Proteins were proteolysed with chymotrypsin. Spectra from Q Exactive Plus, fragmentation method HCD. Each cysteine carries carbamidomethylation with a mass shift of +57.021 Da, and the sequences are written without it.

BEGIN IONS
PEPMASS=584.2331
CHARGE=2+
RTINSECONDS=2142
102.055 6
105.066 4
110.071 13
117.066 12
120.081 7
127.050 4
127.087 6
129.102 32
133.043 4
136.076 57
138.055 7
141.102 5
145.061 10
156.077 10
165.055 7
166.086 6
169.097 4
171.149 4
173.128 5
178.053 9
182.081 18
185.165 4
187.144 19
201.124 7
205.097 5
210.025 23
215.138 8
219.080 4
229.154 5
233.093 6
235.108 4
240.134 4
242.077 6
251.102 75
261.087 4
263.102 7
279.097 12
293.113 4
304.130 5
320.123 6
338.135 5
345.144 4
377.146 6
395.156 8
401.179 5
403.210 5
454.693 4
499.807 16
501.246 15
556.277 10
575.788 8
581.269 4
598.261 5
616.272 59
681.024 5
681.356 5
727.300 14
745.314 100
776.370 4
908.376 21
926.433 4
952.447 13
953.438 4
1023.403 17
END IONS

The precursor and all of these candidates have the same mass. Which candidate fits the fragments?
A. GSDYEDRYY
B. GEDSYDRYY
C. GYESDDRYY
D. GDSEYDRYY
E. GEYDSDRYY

Option: A; peptide: GSDYEDRYY. Number of matched b and y ions: 9 for A, 4 for B, 4 for C, 6 for D and 4 for E.

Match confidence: 99%
Marked peaks: {"182.08": "y1", "345.14": "y2", "501.25": "y3", "616.27": "y4", "745.31": "y5", "908.38": "y6", "454.69": "y6++", "1023.40": "y7", "145.06": "b2", "598.26": "y4-H2O", "727.30": "y5-H2O", "127.05": "b2-H2O", "242.08": "b3-H2O", "117.07": "a2", "251.10": "internal DY-CO", "279.10": "internal DY", "293.11": "internal YE", "401.18": "internal EDR", "102.06": "E immonium", "136.08": "Y immonium"}